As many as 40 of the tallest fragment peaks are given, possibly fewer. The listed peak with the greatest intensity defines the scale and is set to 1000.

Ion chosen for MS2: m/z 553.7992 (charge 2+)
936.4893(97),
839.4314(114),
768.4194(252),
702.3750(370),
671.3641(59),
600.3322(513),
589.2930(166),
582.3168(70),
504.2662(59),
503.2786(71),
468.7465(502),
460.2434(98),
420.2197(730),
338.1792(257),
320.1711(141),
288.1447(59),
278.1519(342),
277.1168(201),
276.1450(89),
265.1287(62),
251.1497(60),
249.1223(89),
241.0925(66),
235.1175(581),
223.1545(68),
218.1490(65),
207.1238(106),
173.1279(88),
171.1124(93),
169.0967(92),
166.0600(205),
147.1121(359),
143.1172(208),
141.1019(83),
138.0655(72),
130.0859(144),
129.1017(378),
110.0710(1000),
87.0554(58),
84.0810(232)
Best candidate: VAPHIEQNAK
Match confidence: 0.99
Mods: none
Elemental formula: C48H79N15O15
Calculated mass: 1105.5880 Da
Error: -3.8 ppm
Intensity explained: 68%
Protein: SGNH hydrolase-type esterase domain-containing protein (NITMOv2_0347, A0A0K2G773)
Location: 256-265
Species: Nitrospira moscoviensis
Precursor neutral mass: 1105.584 Da
Order taken from the database: Q7-N8
Peak labels:
936.4893(97) y8,
839.4314(114) y7,
768.4194(252) unassigned,
702.3750(370) y6,
671.3641(59) unassigned,
600.3322(513) unassigned,
589.2930(166) y5,
582.3168(70) unassigned,
504.2662(59) y9²⁺,
503.2786(71) unassigned,
468.7465(502) y8²⁺,
460.2434(98) y4,
420.2197(730) y7²⁺,
338.1792(257) unassigned,
320.1711(141) unassigned,
288.1447(59) unassigned,
278.1519(342) unassigned,
277.1168(201) unassigned,
276.1450(89) unassigned,
265.1287(62) unassigned,
251.1497(60) int(HI),
249.1223(89) unassigned,
241.0925(66) unassigned,
235.1175(581) int(PH),
223.1545(68) int(HI-CO),
218.1490(65) y2,
207.1238(106) int(PH-CO),
173.1279(88) unassigned,
171.1124(93) b2,
169.0967(92) int(AP),
166.0600(205) unassigned,
147.1121(359) y1,
143.1172(208) a2,
141.1019(83) int(AP-CO),
138.0655(72) unassigned,
130.0859(144) y1-NH3,
129.1017(378) y1-H2O,
110.0710(1000) imm H,
87.0554(58) imm N,
84.0810(232) imm K-NH3
Probably mixed in: TVHPAPPASTK [z=2] - b3 338.1792, y5 503.2786, y6 600.3322, y8 768.4194

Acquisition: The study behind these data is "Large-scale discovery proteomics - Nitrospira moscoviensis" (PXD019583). Sampled organism(s): Nitrospira moscoviensis. Experimental condition: run type: fraction series; strain: M-1; genome: NZ_CP011801.1; material: cells; medium: NOB mineral salts medium with nitrite; setting: membrane bioreactor, steady state; extract: soluble protein fraction, high pH reversed-phase fractionated; fraction: high pH fraction 2. The enzyme used for digestion was trypsin. Instrument = Q Exactive.